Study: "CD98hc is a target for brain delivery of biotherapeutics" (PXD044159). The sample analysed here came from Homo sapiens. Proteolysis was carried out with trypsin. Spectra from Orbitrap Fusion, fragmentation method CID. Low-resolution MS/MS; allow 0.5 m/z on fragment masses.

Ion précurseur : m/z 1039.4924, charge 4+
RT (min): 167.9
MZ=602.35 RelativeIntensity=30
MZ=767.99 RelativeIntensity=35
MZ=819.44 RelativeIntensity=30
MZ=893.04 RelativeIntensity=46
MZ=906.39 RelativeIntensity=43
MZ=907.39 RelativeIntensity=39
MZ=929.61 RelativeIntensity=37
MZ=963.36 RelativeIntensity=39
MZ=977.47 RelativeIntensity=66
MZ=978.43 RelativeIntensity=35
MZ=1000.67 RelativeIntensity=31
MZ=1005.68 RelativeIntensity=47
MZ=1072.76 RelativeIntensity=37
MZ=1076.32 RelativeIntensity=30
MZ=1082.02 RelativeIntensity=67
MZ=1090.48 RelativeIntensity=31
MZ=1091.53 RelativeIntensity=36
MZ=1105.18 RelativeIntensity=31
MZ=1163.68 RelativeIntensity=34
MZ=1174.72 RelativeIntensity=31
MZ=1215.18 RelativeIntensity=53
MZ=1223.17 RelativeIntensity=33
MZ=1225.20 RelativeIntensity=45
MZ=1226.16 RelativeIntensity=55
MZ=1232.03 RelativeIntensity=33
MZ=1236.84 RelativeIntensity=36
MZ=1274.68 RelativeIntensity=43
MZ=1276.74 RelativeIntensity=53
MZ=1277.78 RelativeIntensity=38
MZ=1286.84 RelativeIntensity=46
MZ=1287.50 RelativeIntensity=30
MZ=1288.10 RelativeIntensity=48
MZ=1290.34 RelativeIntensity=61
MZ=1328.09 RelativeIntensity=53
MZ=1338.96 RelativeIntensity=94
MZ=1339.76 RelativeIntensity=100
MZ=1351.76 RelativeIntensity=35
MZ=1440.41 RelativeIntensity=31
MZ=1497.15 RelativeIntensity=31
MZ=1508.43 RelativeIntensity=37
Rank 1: (+229.16)-VLAPATFYAIC(+57.02)QQDSC(+57.02)HQEQ(+0.98)VC(+57.02)EVIASYAHLC(+57.02)R
Confidence: 40%
Alternatives: (+229.16)-VLAPATFYAIC(+57.02)QQDSC(+57.02)HQ(+0.98)EQVC(+57.02)EVIASYAHLC(+57.02)R, 25%; (+229.16)-VLAPATFYAIC(+57.02)QQDSC(+57.02)HQEQVC(+57.02)EVIASYAHLC(+57.02)R with an M+1 precursor, 15%; none of these, 20%
Organism: Homo sapiens | Observed mass: 4153.940 Da
What each peak is (best match): 819.44 = y_6 | 906.39 = y_7 | 929.61 = b_7 | 977.47 = y_8 | 978.43 = y_8 iso1 | 1076.32 = y_26^3+ | 1090.48 = y_9 | 1163.68 = b_9 | 1174.72 = y_19^2+ | 1215.18 = y_30^3+ | 1225.20 = b_19^2+ | 1232.03 = y_20^2+ | 1236.84 = b_30^3+ | 1276.74 = b_10 | 1277.78 = b_10 iso1 | 1338.96 = b_21^2+ | 1440.41 = y_23^2+